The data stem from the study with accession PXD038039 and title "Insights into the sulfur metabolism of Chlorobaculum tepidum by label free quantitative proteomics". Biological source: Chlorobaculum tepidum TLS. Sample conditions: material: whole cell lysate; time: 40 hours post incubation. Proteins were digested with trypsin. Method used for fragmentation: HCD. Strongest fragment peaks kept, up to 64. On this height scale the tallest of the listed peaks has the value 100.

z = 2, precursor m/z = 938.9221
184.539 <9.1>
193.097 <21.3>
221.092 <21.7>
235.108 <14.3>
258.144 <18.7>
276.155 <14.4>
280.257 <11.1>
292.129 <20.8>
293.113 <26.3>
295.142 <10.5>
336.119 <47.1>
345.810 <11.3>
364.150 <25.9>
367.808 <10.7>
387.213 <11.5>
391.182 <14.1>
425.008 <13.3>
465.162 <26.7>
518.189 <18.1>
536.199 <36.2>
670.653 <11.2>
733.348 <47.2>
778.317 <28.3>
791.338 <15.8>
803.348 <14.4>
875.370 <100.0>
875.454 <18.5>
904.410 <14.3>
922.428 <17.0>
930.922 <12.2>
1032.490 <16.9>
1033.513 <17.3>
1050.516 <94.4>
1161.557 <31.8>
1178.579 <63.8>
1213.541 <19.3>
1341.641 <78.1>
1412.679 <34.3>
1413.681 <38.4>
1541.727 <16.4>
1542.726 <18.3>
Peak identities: internal GY-28 = 193.10, internal GY = 221.09, internal AY = 235.11, y2-18 = 258.14, y2 = 276.16, internal YQ = 292.13, internal YE = 293.11, b3 = 336.12, internal YEA = 364.15, y3 = 391.18, b4 = 465.16, b5-18 = 518.19, b5 = 536.20, y6 = 733.35, y9 = 1050.52, y10-17 = 1161.56, y10 = 1178.58, y11 = 1341.64, y12 = 1412.68, y12 13C = 1413.68, y13 = 1541.73, y13 13C = 1542.73
Peptide call: DGYEAYQLGFGERDEK
ID confidence: near certain, 99%
Mods: none; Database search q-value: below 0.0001; Protein: Large ribosomal subunit protein uL3 (rplC, Q8KAH2); Position in protein: 43-58